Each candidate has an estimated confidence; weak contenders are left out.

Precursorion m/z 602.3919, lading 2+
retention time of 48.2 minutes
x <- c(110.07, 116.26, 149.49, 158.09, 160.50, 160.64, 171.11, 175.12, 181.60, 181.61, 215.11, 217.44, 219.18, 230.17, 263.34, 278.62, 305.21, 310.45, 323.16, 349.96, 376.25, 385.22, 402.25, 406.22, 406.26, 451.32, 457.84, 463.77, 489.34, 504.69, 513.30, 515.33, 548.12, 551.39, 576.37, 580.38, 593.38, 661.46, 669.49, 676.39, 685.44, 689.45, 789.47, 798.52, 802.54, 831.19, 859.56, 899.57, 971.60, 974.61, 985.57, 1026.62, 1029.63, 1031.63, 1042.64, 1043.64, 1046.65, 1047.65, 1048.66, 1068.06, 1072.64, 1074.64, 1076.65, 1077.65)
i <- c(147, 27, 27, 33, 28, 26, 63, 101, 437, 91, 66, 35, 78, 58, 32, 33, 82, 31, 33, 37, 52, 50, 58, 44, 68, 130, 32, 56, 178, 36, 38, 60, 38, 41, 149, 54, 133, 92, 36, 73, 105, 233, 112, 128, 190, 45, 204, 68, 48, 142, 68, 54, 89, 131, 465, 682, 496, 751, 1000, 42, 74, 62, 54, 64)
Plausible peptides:
#1 [TMTpro]-TLGILGLGR: likely, 70%
#2 [TMTpro]-TLGIIGLGR: long shot, 30%
Mass alone cannot separate the I and L versions.
Precursor neutral mass: 1202.769 Da
Labelled peaks (best match):
* 689.45 = b4+
* 859.56 = b6+
* 802.54 = b5+
* 576.37 = b3+
* 593.38 = prec-H2O++
* 798.52 = y8+
* 685.44 = y7+
* 175.12 = y1+
* 661.46 = a4+
* 305.21 = whole tag
* 406.26 = b1+
* 215.11 = y2-NH3+
* 515.33 = y5+
* 402.25 = y4+
* 385.22 = y4-NH3+
* 158.09 = y1-NH3+

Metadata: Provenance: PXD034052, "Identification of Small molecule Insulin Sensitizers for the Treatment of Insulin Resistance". The sample was obtained from Mus musculus. The sample: multiplex: pooled TMTpro-16plex channels of mixed experimental conditions. Proteins were cut into peptides with trypsin. Instrument: Orbitrap Eclipse, HCD.